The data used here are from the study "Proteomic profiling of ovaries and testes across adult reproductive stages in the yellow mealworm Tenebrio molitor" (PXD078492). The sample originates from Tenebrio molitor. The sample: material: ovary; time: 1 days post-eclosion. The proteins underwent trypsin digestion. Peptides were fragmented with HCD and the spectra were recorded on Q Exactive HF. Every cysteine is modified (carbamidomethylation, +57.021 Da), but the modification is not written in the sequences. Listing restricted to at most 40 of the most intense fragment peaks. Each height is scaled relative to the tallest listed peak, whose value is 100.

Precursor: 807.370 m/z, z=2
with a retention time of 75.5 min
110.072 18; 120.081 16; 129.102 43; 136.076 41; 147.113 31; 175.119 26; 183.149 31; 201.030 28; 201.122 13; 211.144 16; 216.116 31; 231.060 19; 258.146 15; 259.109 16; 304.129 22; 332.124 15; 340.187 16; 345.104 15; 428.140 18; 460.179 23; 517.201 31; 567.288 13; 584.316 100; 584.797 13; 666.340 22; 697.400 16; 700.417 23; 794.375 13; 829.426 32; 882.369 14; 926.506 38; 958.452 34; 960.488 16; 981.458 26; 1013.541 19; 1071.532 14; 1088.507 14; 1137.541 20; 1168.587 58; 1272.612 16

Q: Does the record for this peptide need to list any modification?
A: No modifications to list.

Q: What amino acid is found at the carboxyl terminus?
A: It is lysine (K).

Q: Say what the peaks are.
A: 147.113 -> y1 +K, 666.340 -> y5, 958.452 -> y7 +EY, 1071.532 -> y8 +I, 1168.587 -> y9 +P, 584.797 -> y9++, 231.060 -> b2 +DD, 345.104 -> b4 +GG, 129.102 -> y1-H2O, 258.146 -> y2-H2O, 428.140 -> b5-H2O, 340.187 -> internal-PIE, 794.375 -> internal-PIEYYQ, 136.076 -> imm(Y)

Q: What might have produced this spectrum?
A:
- DDGGTPIEYYQVEK (confidence 0.99)

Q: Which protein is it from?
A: non-specific serine/threonine protein kinase (GEV33_009698, A0A8J6LAL0), residues 4728 to 4741.

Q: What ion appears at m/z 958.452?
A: mz=958.452; ion=y7; description=the last 7 residues (EYYQVEK), charge 1+

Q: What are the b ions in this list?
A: b2 and b4.

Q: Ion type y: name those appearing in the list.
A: y1, y5, y7, y8 and y9.